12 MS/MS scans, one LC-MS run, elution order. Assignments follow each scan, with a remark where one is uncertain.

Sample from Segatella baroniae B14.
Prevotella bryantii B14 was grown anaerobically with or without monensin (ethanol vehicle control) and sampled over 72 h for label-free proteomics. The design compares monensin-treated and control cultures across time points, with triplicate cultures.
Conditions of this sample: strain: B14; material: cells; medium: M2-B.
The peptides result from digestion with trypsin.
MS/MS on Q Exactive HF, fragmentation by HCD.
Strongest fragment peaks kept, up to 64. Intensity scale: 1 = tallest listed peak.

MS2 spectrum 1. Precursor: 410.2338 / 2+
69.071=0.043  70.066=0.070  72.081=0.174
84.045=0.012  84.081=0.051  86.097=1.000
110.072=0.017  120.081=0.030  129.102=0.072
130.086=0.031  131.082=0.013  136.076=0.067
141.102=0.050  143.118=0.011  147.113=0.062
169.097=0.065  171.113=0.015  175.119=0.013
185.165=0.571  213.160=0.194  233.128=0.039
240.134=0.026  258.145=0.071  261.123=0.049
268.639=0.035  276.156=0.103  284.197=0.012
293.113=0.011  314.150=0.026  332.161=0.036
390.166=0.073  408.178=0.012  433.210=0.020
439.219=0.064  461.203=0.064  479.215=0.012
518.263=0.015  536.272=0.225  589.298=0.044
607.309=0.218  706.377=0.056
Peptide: IVAPYEK
Match confidence: firm, 99%
Modifications: none
Chemical formula: C39H62N8O11
Monoisotopic mass: 818.4538 Da
From protein: Flavodoxin-like fold domain-containing protein (PBR_1703, D8DV87)
Order not fixed by the main ion series: none
Peaks accounted for: immonium P (70.07), immonium V (72.08), immonium E-H2O (84.05), immonium K-NH3 (84.08), immonium L/I (86.10), y1-H2O (129.10), y1-NH3 (130.09), immonium Y (136.08), internal AP-CO (141.10), internal VA-CO (143.12), y1 (147.11), internal AP (169.10), internal VA (171.11), a2 (185.17), b2 (213.16), internal PY-CO (233.13), y2-H2O (258.15), internal PY (261.12), y4(2+) (268.64), y2 (276.16), b3 (284.20), internal YE (293.11), internal APY (332.16), internal PYE (390.17), y3 (439.22), internal APYE (461.20), y4-H2O (518.26), y4 (536.27), y5-H2O (589.30), y5 (607.31), y6 (706.38)

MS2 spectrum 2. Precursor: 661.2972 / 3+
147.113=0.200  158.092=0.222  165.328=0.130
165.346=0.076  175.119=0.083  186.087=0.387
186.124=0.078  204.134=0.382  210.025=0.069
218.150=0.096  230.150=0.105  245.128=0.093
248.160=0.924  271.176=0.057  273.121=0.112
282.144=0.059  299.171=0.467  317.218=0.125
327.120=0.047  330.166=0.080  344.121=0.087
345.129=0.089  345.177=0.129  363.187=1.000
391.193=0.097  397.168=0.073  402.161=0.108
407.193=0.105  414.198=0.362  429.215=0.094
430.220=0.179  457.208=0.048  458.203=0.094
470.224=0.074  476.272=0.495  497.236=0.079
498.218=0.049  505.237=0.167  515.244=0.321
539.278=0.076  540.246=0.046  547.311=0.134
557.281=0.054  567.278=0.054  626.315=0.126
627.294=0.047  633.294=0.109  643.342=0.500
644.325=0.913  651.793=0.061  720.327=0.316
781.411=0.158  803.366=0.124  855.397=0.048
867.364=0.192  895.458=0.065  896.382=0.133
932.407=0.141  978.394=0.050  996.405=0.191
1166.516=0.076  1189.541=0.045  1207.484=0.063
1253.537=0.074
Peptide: ASNAGGVATSGLEM[+15.9949]SQNSER
Match confidence: firm, 99%
Modifications: oxidation on M14
Chemical formula: C76H128N26O34S
Monoisotopic mass: 1980.8807 Da
From protein: Glutamate dehydrogenase (PBR_2093, D8DY57)
Order not fixed by the main ion series: A1-N3, A4-G6, V7-T9, G11-L12, S18-E19
Peaks accounted for: y1-NH3 (158.09), y1 (175.12), a3 (245.13), b3 (273.12), y3 (391.19), b6 (458.20), y4 (505.24), b7-NH3 (540.25), y5 (633.29), y6 (720.33), y7-CH4SO (803.37), y17(2+) (855.40), y7 (867.36), y8-CH4SO (932.41), y8-H2O (978.39), y8 (996.41), y10 (1166.52), y11-CH4SO (1189.54), y11 (1253.54)

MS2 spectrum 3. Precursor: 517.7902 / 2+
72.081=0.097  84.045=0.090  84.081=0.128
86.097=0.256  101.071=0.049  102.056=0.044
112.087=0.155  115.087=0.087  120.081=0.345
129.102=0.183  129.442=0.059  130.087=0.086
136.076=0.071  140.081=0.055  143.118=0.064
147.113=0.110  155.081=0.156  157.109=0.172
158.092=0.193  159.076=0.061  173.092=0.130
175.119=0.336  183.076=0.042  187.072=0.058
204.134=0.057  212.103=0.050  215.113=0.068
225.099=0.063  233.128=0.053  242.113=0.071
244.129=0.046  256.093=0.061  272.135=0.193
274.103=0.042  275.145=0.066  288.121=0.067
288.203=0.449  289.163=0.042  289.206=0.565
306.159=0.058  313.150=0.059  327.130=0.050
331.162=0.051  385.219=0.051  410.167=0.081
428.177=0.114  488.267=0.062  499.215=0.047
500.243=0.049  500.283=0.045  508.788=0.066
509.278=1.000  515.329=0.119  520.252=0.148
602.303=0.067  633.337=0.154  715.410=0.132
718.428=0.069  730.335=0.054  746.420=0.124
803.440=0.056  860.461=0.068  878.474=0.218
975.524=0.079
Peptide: RYAEIIGGR
Match confidence: firm, 99%
Modifications: none
Chemical formula: C45H75N15O13
Monoisotopic mass: 1033.5669 Da
From protein: Putative glycosyl hydrolase, family 13 (PBR_0338, D8DXY9)
Order not fixed by the main ion series: A3-E4
Peaks accounted for: immonium E-H2O (84.05), immonium L/I (86.10), immonium E (102.06), immonium R-NH3 (112.09), immonium Y (136.08), y1-H2O (157.11), y1-NH3 (158.09), y1 (175.12), y2-NH3 (215.11), y3-NH3 (272.14), y3 (289.16), y4-NH3 (385.22), prec-H2O(2+) (508.79), prec-NH3(2+) (509.28), y5 (515.33), b4 (520.25), b5 (633.34), y7 (715.41), a6 (718.43), b6 (746.42), b7 (803.44), b8 (860.46), y8 (878.47)

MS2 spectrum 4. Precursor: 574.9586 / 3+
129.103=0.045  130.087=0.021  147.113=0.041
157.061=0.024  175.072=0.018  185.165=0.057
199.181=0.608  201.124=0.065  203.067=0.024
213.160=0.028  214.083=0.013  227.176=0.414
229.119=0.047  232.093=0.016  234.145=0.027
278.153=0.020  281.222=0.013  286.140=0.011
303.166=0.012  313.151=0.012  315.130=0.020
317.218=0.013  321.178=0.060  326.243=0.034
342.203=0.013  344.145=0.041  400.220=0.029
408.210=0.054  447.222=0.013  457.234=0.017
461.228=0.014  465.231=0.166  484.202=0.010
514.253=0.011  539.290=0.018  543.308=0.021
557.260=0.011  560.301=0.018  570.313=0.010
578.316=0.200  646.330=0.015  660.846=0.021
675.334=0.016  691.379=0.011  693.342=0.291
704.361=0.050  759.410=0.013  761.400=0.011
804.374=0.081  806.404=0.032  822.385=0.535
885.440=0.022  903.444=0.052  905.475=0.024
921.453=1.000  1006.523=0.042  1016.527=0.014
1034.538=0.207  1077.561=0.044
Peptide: SDISGSVATVDKDAVMK
Match confidence: good, 90%
Modifications: none
Chemical formula: C71H123N19O28S
Monoisotopic mass: 1721.8506 Da
From protein: TonB-dependent receptor, plug (PBR_0911, D8DVB1)
Order not fixed by the main ion series: S1-D2, G5-V7, K12-V15
Peaks accounted for: y1-H2O (129.10), y1-NH3 (130.09), y1 (147.11), a2 (175.07), b2 (203.07), y2 (278.15), y10(2+) (539.29), y13(2+) (660.85), y6 (691.38), y14(2+) (704.36), y7 (806.40), y8 (905.48), y9 (1006.52), y10 (1077.56)
Looks chimeric with: ILVEDLGSSSK (2+), giving b2 (227.18), y2 (234.15), y3 (321.18), b3 (326.24), y4 (408.21), y5 (465.23), b5 (570.31), y6 (578.32), y7 (693.34), y8 (822.39), y9 (921.45), y10 (1034.54)

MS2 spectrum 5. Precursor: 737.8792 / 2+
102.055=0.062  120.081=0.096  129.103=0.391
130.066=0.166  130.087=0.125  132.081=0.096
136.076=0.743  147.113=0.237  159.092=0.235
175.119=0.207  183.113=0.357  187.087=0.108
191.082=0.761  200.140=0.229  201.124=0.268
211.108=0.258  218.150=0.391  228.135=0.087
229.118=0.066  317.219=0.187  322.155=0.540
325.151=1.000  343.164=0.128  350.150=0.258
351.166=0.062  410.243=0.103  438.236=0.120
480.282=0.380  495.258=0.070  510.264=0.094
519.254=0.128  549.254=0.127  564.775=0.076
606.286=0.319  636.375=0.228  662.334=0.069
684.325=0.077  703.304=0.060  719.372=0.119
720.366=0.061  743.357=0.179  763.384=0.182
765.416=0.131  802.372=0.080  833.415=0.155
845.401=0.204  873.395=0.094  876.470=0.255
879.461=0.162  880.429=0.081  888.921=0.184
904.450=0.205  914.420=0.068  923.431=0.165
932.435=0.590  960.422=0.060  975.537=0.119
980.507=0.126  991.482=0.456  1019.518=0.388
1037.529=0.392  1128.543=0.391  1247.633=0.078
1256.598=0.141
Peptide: AGENQVITLTADDK
Match confidence: good, 90%
Modifications: none
Chemical formula: C61H103N17O25
Monoisotopic mass: 1473.7311 Da
From protein: Outer membrane protein (PBR_0332, D8DXY3)
Order not fixed by the main ion series: A1-Q5, T10-D13
Peaks accounted for: immonium E (102.06), y1-H2O (129.10), y1-NH3 (130.09), y1 (147.11), y5 (549.25), y6 (662.33), y7 (763.38), y8 (876.47), y9 (975.54)

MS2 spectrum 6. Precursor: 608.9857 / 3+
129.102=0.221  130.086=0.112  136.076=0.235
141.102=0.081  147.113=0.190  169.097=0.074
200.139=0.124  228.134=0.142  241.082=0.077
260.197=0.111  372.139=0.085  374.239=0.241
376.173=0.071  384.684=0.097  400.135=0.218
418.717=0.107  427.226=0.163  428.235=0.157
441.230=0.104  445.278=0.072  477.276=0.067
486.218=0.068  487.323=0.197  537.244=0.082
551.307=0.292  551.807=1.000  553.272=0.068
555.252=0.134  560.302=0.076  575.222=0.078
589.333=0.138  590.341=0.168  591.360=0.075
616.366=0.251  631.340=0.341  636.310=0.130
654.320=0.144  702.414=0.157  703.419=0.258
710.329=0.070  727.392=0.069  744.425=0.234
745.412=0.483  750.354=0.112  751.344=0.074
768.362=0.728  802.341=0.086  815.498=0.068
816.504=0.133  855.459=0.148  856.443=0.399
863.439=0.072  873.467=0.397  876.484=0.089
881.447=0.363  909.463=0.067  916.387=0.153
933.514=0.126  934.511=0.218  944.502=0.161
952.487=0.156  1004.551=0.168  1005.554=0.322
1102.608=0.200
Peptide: SQTHTVNLAQEEINIK
Match confidence: firm, 99%
Modifications: none
Chemical formula: C77H129N23O28
Monoisotopic mass: 1823.9377 Da
From protein: Uncharacterized protein (PBR_1709, D8DV93)
Order not fixed by the main ion series: S1-T5
Peaks accounted for: y1-H2O (129.10), y1-NH3 (130.09), y1 (147.11), internal NL-CO (200.14), internal NL (228.13), y2 (260.20), y3 (374.24), b7-NH3(2+) (376.17), b7(2+) (384.68), internal NLAQ (427.23), y7-H2O(2+) (428.24), b8(2+) (441.23), internal EEIN (486.22), y4 (487.32), b5-H2O (537.24), b5 (555.25), y5 (616.37), b6-H2O (636.31), b6 (654.32), y6-H2O (727.39), y6 (745.41), b7-H2O (750.35), b7-NH3 (751.34), b7 (768.36), y7-H2O (855.46), y7-NH3 (856.44), b8-H2O (863.44), y7 (873.47), b8 (881.45), y8 (944.50), b9 (952.49)

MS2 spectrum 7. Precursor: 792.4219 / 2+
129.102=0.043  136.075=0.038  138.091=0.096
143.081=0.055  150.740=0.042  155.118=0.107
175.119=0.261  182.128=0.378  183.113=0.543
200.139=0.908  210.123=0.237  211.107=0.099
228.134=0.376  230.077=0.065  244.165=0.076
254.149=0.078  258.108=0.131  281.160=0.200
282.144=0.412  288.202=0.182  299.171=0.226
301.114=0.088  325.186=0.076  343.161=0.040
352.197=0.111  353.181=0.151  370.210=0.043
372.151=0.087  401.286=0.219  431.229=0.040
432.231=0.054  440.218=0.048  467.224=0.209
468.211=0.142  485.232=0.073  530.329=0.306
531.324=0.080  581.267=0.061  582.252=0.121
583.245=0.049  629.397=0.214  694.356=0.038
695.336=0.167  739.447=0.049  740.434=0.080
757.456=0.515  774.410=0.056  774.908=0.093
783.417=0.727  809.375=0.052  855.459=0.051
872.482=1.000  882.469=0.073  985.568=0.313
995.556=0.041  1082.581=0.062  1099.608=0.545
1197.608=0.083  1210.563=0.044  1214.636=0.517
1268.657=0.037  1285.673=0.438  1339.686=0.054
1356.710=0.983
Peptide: QVAADNIDQVEIIR
Match confidence: firm, 99%
Modifications: none
Chemical formula: C67H114N20O24
Monoisotopic mass: 1582.8315 Da
From protein: Putative outer membrane receptor (PBR_0299, D8E075)
Order not fixed by the main ion series: Q1-V2
Peaks accounted for: internal AA (143.08), y1 (175.12), a2 (200.14), b2-H2O (210.12), b2-NH3 (211.11), b2 (228.13), internal DN (230.08), internal AAD (258.11), b3-H2O (281.16), b3-NH3 (282.14), y2 (288.20), b3 (299.17), internal ADN (301.11), internal DNI (343.16), b4-H2O (352.20), b4-NH3 (353.18), b4 (370.21), internal AADN (372.15), y3 (401.29), b5-H2O (467.22), b5-NH3 (468.21), b5 (485.23), y4 (530.33), b6-H2O (581.27), b6-NH3 (582.25), y5 (629.40), b7-H2O (694.36), b7-NH3 (695.34), y6-H2O (739.45), y6-NH3 (740.43), y6 (757.46), prec-H2O(2+) (783.42), b8-H2O (809.38), y7-NH3 (855.46), y7 (872.48), y8 (985.57), y9-NH3 (1082.58), y9 (1099.61), y10-NH3 (1197.61), y10 (1214.64), y11-NH3 (1268.66), y11 (1285.67), y12-NH3 (1339.69), y12 (1356.71)

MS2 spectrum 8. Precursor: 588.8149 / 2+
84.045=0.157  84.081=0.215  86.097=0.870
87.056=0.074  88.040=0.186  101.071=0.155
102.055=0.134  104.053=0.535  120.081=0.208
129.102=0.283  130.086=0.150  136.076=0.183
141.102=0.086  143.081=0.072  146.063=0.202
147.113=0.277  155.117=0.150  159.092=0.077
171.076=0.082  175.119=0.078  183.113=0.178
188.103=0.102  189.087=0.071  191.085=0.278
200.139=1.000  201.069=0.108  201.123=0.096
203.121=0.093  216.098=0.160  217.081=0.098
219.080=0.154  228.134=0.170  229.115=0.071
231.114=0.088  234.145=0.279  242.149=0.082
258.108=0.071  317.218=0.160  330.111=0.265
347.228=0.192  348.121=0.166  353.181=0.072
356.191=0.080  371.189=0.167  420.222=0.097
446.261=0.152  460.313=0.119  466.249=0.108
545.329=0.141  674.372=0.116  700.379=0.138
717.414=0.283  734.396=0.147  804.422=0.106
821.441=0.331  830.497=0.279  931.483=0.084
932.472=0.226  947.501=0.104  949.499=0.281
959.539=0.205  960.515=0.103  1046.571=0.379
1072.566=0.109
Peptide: NIQFEVEGIK
Match confidence: firm, 99%
Modifications: none
Chemical formula: C53H85N13O17
Monoisotopic mass: 1175.6186 Da
From protein: Beta-galactosidase (PBR_1041, D8DSW0)
Order not fixed by the main ion series: N1-I2, G8-I9
Peaks accounted for: immonium E-H2O (84.05), immonium K-NH3 (84.08), immonium L/I (86.10), a1 (87.06), immonium Q (101.07), immonium E (102.06), immonium F (120.08), y1-H2O (129.10), y1-NH3 (130.09), y1 (147.11), a2 (200.14), b2 (228.13), y3 (317.22), b3 (356.19), y4 (446.26), y8-H2O(2+) (466.25), y5 (545.33), y6 (674.37), y7 (821.44), y8-H2O (931.48), y8-NH3 (932.47), y8 (949.50)

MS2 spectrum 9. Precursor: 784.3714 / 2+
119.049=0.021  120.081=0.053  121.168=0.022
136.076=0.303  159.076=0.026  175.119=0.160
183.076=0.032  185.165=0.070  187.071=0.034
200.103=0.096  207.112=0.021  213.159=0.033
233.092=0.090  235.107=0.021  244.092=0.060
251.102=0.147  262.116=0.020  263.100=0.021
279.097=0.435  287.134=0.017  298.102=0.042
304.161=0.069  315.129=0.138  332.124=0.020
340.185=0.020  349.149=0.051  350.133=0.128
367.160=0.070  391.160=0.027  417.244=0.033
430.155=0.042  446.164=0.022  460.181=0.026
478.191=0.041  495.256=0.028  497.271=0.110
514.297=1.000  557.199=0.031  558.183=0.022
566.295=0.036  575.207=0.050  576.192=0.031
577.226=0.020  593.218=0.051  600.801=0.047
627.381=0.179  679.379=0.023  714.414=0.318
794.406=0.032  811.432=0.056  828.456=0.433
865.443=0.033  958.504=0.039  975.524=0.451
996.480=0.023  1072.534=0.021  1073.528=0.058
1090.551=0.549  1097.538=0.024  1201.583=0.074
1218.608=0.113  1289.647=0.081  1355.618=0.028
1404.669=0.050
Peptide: YDAQDFNSLPIER
Match confidence: firm, 99%
Modifications: none
Chemical formula: C69H102N18O24
Monoisotopic mass: 1566.7314 Da
From protein: Maltodextrin phosphorylase (malP, D8DWT3)
Order not fixed by the main ion series: none
Peaks accounted for: immonium F (120.08), immonium Y (136.08), internal DA-CO (159.08), y1 (175.12), internal DA (187.07), internal AQ (200.10), internal DF-CO (235.11), internal QD (244.09), a2 (251.10), internal FN (262.12), internal DF (263.10), b2 (279.10), y2-NH3 (287.13), y2 (304.16), internal DAQ (315.13), b3-H2O (332.12), internal PIE (340.19), internal FNS (349.15), b3 (350.13), internal QDF (391.16), y3 (417.24), internal DAQD (430.16), b4-H2O (460.18), b4 (478.19), y4-NH3 (497.27), y4 (514.30), b5-H2O (575.21), b5-NH3 (576.19), b5 (593.22), y10-H2O(2+) (600.80), y5 (627.38), y6 (714.41), y7-NH3 (811.43), y7 (828.46), y8-NH3 (958.50), y8 (975.52), y9-H2O (1072.53), y9-NH3 (1073.53), y9 (1090.55), y10-NH3 (1201.58), y10 (1218.61), y11 (1289.65), y12 (1404.67)

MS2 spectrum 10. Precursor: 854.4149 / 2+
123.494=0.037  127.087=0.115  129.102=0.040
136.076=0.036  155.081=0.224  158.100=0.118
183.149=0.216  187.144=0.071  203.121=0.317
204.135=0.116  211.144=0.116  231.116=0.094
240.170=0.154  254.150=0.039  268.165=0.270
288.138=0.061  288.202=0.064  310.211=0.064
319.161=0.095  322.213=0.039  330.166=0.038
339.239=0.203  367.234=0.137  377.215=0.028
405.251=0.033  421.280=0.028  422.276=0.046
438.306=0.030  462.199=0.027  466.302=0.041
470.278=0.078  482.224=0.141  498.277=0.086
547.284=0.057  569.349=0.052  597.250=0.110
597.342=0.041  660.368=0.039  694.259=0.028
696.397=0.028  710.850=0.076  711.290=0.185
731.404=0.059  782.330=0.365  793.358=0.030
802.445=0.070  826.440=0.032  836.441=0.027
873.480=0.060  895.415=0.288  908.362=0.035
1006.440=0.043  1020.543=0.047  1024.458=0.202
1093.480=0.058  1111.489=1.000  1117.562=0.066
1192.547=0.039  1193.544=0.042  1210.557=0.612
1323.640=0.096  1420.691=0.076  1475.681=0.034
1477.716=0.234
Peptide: MVGPIVSELANDYDGK
Match confidence: firm, 99%
Modifications: none
Chemical formula: C74H118N18O26S
Monoisotopic mass: 1706.8185 Da
From protein: Thioredoxin (trx, D8DVT8)
Order not fixed by the main ion series: M1-V2, G15-K16
Peaks accounted for: internal GP-CO (127.09), y1-H2O (129.10), immonium Y (136.08), internal GP (155.08), internal PI-CO (183.15), a2 (203.12), y2 (204.14), internal PI (211.14), b2 (231.12), internal VGP (254.15), internal GPI (268.17), b3 (288.14), internal PIV (310.21), y3 (319.16), internal SEL (330.17), internal VGPI (367.23), a5 (470.28), y4 (482.22), b5 (498.28), a6 (569.35), y5 (597.25), b6 (597.34), y13(2+) (710.85), y6 (711.29), y7 (782.33), y8 (895.42), y9-H2O (1006.44), y9 (1024.46), y10-H2O (1093.48), y10 (1111.49), y11-H2O (1192.55), y11-H2O isotope (1193.54), y11 (1210.56), y12 (1323.64), y13 (1420.69), y14 (1477.72)

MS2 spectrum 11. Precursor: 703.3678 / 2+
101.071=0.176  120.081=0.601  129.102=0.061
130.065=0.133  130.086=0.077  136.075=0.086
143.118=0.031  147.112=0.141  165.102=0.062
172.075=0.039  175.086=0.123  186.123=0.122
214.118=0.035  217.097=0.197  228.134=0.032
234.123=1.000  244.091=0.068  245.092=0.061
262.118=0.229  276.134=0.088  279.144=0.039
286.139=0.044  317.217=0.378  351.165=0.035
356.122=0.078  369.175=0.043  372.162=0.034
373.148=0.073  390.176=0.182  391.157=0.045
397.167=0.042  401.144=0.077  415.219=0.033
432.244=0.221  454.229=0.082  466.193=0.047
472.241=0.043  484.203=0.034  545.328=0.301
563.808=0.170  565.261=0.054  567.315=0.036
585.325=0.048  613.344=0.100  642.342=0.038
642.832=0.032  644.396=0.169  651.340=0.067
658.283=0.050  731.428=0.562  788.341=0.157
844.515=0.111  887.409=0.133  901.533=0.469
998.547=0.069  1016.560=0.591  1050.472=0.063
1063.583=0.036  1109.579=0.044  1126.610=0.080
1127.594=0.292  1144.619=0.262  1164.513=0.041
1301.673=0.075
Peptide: NFQDGLSVLDGIK
Match confidence: firm, 99%
Modifications: none
Chemical formula: C62H100N16O21
Monoisotopic mass: 1404.7249 Da
From protein: Uncharacterized protein (PBR_2279, D8DYM1)
Order not fixed by the main ion series: N1-F2, G11-I12
Peaks accounted for: immonium Q (101.07), immonium F (120.08), y1-H2O (129.10), y1-NH3 (130.09), y1 (147.11), a2 (234.12), internal QD (244.09), b2-NH3 (245.09), b2 (262.12), internal FQ (276.13), internal DGL (286.14), y3 (317.22), b3-H2O (372.16), b3-NH3 (373.15), b3 (390.18), internal FQD (391.16), y4-NH3 (415.22), y4 (432.24), y5 (545.33), y11-H2O(2+) (563.81), y6 (644.40), b6-NH3 (658.28), y7 (731.43), y8 (844.52), y9 (901.53), y10-H2O (998.55), y10 (1016.56), y11-H2O (1126.61), y11-NH3 (1127.59), y11 (1144.62)

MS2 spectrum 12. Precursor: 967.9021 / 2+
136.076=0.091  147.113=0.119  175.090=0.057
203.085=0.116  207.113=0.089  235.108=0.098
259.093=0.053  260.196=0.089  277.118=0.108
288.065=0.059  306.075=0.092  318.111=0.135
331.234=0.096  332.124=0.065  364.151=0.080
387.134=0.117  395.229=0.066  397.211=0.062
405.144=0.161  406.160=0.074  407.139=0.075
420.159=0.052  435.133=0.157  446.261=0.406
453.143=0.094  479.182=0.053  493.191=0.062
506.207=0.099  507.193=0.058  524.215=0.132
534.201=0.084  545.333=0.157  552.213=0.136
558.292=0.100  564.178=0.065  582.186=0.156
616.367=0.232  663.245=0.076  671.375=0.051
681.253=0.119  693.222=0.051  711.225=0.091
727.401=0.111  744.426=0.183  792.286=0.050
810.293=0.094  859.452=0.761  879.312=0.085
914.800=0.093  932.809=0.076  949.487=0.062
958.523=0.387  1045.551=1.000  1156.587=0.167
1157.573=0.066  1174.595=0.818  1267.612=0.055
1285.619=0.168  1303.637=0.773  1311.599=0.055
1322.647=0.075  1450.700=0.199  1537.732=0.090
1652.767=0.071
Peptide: DMETM[+15.9949]M[+15.9949]QMAYLYFTK
Match confidence: tentative, 50%
Lower-ranked matches: DMETM[+15.9949]MQM[+15.9949]AYLYFTK - speculative, 30%
The doubt is over which residue is modified.
Peaks accounted for under the best match: immonium Y (136.08), y1 (147.11), y3 (395.23), y4 (558.29), y5 (671.38), y10 (1311.60)